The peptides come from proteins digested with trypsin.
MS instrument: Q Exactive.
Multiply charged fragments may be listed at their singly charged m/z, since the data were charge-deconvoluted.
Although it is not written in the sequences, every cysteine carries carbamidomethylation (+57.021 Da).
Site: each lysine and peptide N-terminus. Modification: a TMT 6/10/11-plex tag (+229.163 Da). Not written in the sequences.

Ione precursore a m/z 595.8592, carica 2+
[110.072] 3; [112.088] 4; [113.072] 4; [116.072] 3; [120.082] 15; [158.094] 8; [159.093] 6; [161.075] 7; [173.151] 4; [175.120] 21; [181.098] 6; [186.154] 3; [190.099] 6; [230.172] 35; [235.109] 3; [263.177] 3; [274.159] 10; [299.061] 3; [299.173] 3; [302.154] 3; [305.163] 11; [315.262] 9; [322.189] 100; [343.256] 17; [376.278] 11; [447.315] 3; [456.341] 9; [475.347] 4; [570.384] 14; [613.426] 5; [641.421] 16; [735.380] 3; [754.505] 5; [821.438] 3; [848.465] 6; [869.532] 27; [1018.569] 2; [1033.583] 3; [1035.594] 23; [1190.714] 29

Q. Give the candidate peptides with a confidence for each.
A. LLNAIDFR
Assignment confidence: 99%

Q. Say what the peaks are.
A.
imm. R-NH3 112.088
imm. F 120.082
y(1)-NH3 158.094
y(1) 175.120
whole tag 230.172
int. LNA 299.173
y(2)-NH3 305.163
a(1) 315.262
y(2) 322.189
b(1) 343.256
b(2) 456.341
b(3) 570.384
a(4) 613.426
b(4) 641.421
y(6) 735.380
b(5) 754.505
y(7) 848.465
b(6) 869.532
prec 1190.714